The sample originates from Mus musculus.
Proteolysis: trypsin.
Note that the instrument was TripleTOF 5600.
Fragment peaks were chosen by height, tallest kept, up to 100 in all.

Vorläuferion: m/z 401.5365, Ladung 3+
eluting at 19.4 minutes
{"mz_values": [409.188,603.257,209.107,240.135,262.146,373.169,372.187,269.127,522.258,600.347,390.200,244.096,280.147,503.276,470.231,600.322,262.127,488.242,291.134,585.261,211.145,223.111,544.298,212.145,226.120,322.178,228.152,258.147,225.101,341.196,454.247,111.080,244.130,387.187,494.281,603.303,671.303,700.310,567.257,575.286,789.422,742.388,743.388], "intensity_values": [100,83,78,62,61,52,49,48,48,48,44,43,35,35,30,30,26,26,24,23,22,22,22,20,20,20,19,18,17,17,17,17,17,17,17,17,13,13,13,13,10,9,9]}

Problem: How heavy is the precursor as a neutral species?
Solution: The calculation (m/z − 1.00728) × 3 returns 1201.588 Da.

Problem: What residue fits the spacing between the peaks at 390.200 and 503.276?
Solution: The gap comes to 113.076. The residue that fits is leucine or isoleucine (L/I), residue mass 113.084.

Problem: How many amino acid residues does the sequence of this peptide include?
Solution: 10 residues.

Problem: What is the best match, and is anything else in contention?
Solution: KEETDPLQDK (prob. 99%)

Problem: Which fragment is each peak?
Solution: b2-H2O (240.135); y2-H2O (244.130); b2 (258.147); y3-H2O (372.187); y3-NH3 (373.169); b3 (387.187); y3 (390.200); b4-H2O (470.231); b4 (488.242); y4 (503.276); b5-H2O (585.261); b5 (603.257); b6 (700.310)

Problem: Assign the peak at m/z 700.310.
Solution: The peak at m/z 700.310 is b6: the first 6 residues (KEETDP), charge 1+.

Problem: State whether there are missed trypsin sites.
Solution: Missed cleavage count: 1; located after K1.

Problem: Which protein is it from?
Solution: Protein FAM210A (Fam210a, Q8BGY7), residues 110 to 119.